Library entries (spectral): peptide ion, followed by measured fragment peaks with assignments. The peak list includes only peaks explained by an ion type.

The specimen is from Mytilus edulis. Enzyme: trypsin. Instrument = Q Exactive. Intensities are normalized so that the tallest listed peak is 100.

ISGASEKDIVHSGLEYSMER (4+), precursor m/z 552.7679
173.128 [20][a2] 175.118 [28][y1] 201.122 [14][b2] 216.097 [12][internal-SGA] 225.097 [9][internal-HS]
240.133 [10][b3-H2O] 258.143 [6][b3] 287.133 [7][y2-NH3] 304.160 [10][y2] 435.200 [24][y3]
456.280 [8][internal-KDIV] 522.232 [51][y4] 595.766 [17][y10-H2O²⁺] 604.769 [16][y10²⁺] 632.317 [6][b13-H2O²⁺]
641.325 [10][b13²⁺] 685.294 [50][y5] 698.994 [8][y19³⁺] 762.383 [6][b15²⁺] 768.353 [6][y13²⁺]
788.377 [23][b8] 796.323 [9][y6-H2O] 814.335 [34][y6] 823.400 [6][y14-H2O²⁺] 832.403 [10][y14²⁺]
927.418 [14][y7] 940.442 [8][y16²⁺] 967.445 [7][y17-NH3²⁺] 984.440 [55][y8] 1053.463 [14][y9-H2O]
1071.473 [100][y9] 1190.519 [6][y10-H2O] 1208.529 [35][y10] 1307.599 [9][y11]
Assignment confidence: 99%